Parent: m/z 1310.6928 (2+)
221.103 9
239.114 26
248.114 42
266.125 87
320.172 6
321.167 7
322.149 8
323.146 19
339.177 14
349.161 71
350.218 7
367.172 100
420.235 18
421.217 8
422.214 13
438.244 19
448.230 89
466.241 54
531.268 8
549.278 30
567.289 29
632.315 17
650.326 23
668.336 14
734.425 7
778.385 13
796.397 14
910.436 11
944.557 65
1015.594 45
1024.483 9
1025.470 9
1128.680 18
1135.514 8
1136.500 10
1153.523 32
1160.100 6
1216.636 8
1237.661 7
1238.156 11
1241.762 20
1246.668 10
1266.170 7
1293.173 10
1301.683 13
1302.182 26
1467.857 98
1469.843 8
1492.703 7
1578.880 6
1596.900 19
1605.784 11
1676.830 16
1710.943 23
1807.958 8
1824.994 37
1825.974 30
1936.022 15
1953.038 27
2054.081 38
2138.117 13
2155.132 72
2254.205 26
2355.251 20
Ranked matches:
  GAHTVTTQNNEPELLAPLRFEIVA - very strong
Mods: none; Error: +2.1 ppm; Bonds covered: 18 of 23; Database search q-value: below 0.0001; Protein: Large ribosomal subunit protein eL21 (rpl-21, P34334); Protein's organism: Caenorhabditis elegans; Measured neutral mass: 2619.371 Da; Stretches of unproven order: G1-A2, P12-E13, P17-L18, R19-E21
Identified fragments:
221.103 9 int HT-H2O
239.114 26 int HT
248.114 42 b3-H2O
266.125 87 b3
320.172 6 unknown
321.167 7 unknown
322.149 8 unknown
323.146 19 unknown
339.177 14 a4
349.161 71 b4-H2O
350.218 7 unknown
367.172 100 b4
420.235 18 unknown
421.217 8 unknown
422.214 13 unknown
438.244 19 a5
448.230 89 b5-H2O
466.241 54 b5
531.268 8 unknown
549.278 30 b6-H2O
567.289 29 b6
632.315 17 unknown
650.326 23 b7-H2O
668.336 14 b7
734.425 7 y6
778.385 13 b8-H2O
796.397 14 b8
910.436 11 b9
944.557 65 y8
1015.594 45 y9
1024.483 9 b10
1025.470 9 unknown
1128.680 18 y10
1135.514 8 b11-H2O
1136.500 10 b11-NH3
1153.523 32 b11
1160.100 6 b21^2
1216.636 8 b22^2
1237.661 7 y22-H2O^2
1238.156 11 y22-NH3^2
1241.762 20 y11
1246.668 10 y22^2
1266.170 7 b23^2
1293.173 10 unknown
1301.683 13 precursor-H2O^2
1302.182 26 precursor-NH3^2
1467.857 98 y13
1469.843 8 unknown
1492.703 7 b14
1578.880 6 y14-H2O
1596.900 19 y14
1605.784 11 b15
1676.830 16 b16
1710.943 23 y15
1807.958 8 y16-NH3
1824.994 37 y16
1825.974 30 unknown
1936.022 15 y17-NH3
1953.038 27 y17
2054.081 38 y18
2138.117 13 y19-NH3
2155.132 72 y19
2254.205 26 y20
2355.251 20 y21

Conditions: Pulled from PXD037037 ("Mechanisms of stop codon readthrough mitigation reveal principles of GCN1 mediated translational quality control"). Organisms in this study: Caenorhabditis elegans and Homo sapiens. The peptides result from digestion with trypsin. Instrument and fragmentation method: Q Exactive HF, HCD.